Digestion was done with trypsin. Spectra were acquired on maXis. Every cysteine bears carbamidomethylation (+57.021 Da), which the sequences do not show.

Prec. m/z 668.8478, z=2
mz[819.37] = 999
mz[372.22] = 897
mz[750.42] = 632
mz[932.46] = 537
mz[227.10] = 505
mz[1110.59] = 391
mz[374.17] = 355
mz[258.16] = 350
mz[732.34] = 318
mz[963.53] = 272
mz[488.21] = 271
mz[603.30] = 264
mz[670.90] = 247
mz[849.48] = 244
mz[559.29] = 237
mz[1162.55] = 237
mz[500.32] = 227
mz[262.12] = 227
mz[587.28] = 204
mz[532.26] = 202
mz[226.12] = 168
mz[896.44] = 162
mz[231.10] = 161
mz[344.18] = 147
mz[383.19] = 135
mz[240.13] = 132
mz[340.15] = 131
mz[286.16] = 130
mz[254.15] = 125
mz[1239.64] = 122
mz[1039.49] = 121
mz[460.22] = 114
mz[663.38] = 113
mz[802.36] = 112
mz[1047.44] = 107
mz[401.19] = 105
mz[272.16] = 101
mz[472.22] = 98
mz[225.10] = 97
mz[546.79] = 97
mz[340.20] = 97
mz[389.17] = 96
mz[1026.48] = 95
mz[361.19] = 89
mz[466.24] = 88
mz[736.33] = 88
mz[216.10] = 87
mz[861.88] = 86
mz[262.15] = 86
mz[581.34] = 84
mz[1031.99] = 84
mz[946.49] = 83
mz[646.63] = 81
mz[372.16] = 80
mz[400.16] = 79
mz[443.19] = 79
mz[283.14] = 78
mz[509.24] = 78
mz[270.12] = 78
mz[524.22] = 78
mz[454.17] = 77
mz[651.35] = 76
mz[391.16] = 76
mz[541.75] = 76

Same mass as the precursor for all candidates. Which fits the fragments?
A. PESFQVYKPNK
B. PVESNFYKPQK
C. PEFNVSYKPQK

C, peptide PEFNVSYKPQK. Matching the b and y ions to the spectrum gives 3 for A, 4 for B and 12 for C.

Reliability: almost certain
Annotation: 372.22 -> y3; 500.32 -> y4; 663.38 -> y5; 750.42 -> y6; 849.48 -> y7; 963.53 -> y8; 1110.59 -> y9; 1239.64 -> y10; 227.10 -> b2; 374.17 -> b3; 488.21 -> b4; 587.28 -> b5; 946.49 -> y8-NH3; 819.37 -> b7-H2O; 559.29 -> a5; 226.12 -> int(PQ); 262.12 -> int(FN); 391.16 -> int(EFN)